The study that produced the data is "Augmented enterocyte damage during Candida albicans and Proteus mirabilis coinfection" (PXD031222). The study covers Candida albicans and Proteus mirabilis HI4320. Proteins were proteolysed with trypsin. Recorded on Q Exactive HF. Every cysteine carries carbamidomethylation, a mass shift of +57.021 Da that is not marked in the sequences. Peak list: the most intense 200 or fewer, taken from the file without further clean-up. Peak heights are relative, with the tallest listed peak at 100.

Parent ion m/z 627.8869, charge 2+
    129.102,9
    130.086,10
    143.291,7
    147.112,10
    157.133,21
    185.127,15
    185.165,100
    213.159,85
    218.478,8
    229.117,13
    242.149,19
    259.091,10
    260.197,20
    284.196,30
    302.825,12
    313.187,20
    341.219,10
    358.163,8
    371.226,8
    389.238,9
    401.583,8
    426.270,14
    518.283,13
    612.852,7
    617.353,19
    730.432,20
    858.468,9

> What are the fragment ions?
147.112 y1+ +K; 260.197 y2+ +L; 389.238 y3+ +E; 518.283 y4+ +E; 617.353 y5+ +V; 730.432 y6+ +L; 213.159 b2+ +VL; 284.196 b3+ +A; 129.102 y1-H2O+; 130.086 y1-NH3+; 371.226 y3-H2O+; 185.165 a2+; 157.133 internal-LA-CO; 185.127 internal-LA; 229.117 internal-VE; 242.149 internal-LQ; 259.091 internal-EE; 313.187 internal-ALQ; 341.219 internal-QLV; 358.163 internal-VEE; 426.270 internal-LALQ

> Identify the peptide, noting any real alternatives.
VLALQLVEELK 0.99

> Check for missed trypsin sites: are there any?
It has none.

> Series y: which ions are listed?
y1, y2, y3, y4, y5 and y6.